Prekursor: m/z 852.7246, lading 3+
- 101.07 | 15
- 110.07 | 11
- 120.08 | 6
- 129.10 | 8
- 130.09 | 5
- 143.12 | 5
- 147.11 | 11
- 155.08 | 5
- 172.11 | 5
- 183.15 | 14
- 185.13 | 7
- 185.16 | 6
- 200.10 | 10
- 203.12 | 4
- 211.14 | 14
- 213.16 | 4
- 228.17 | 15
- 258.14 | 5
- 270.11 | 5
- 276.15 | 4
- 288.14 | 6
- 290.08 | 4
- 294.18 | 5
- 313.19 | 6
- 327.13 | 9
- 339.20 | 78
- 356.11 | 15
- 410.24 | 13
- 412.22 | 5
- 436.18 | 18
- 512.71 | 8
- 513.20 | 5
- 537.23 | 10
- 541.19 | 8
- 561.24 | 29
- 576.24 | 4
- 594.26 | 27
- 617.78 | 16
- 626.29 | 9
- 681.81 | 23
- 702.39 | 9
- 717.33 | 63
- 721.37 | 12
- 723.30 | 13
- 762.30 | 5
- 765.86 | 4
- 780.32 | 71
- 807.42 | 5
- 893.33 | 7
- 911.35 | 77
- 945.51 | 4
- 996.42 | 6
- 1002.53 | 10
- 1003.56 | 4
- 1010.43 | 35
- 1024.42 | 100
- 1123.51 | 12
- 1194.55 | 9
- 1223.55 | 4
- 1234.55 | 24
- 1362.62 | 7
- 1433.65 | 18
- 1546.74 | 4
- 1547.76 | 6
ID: C[Pyro-carbamidomethyl]YPHPGSELPLQALVMGEGTC[Carbamidomethyl]EK
Est. probability: 0.70
Measured neutral mass: 2555.152 Da
Identified fragments:
| m/z | ion |
|---|---|
| 1024.42 | b9 |
| 339.20 | PLQ internal |
| 911.35 | y8 |
| 780.32 | y7 |
| 717.33 | b13^2 |
| 1010.43 | y9 |
| 561.24 | b10^2 |
| 594.26 | y5 |
| 1234.55 | b11 |
| 681.81 | b12^2 |
| 436.18 | y3 |
| 1433.65 | b13 |
| 617.78 | b11^2 |
| 101.07 | Imm-Q |
| 183.15 | LP-CO internal |
| 211.14 | LP internal |
| 410.24 | PLQA internal |
| 723.30 | y6 |
| 1123.51 | y10 |
| 147.11 | y1 |
| 110.07 | Imm-H |
| 537.23 | y4 |
| 200.10 | QA internal |
| 1194.55 | y11 |
| 129.10 | y1-H2O |
| 541.19 | b4 |
| 512.71 | b9^2 |
| 893.33 | b8-H2O |
| 1362.62 | b12 |
| 185.13 | AL internal |
| 185.16 | LV-CO internal |
| 313.19 | LQA internal |
| 288.14 | VMG internal |
| 996.42 | a9 |
| 130.09 | y1-NH3 |
| 172.11 | QA-CO internal |
| 155.08 | PG internal |
| 258.14 | y2-H2O |
| 1546.74 | b14 |
| 276.15 | y2 |
| 213.16 | LV internal |
| 290.08 | C[Carbamidomethyl]E internal |
| 576.24 | y5-H2O |

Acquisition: Organisms in this study: Homo sapiens and Mus musculus. The sample: material: pancreatic islets. Proteolysis: trypsin. These are HCD spectra acquired on Q Exactive.